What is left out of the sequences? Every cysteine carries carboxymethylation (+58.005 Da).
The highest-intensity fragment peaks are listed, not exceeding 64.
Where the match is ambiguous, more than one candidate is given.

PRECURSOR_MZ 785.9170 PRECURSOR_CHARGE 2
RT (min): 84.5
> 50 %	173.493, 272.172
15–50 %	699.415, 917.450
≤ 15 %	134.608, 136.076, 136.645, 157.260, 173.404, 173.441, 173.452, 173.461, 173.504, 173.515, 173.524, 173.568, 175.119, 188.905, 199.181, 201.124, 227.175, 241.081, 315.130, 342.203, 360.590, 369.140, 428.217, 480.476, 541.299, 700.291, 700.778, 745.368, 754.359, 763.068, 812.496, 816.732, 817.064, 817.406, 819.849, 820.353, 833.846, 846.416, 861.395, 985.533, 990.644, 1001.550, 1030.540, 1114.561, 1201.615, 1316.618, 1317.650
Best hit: LLDAQLATGGIMDPR - secure
Modifications: none; Calculated monoisotopic mass: 1569.8185 Da; Bond coverage: 8 of 14; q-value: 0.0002
Ion assignments: 175.119 y1; 199.181 a2; 227.175 b2; 272.172 y2; 315.130 internal DAQ; 342.203 b3; 428.217 internal LDAQ; 541.299 b5; 745.368 y7; 846.416 y8; 917.450 y9; 1030.540 y10

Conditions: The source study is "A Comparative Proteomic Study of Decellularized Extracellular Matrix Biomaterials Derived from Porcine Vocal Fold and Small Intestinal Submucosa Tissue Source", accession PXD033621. The origin of the sample is Sus scrofa. The sample: material: vocal fold; treatment: decellularized. The peptides result from digestion with trypsin. Mass spectrometer: Orbitrap Fusion.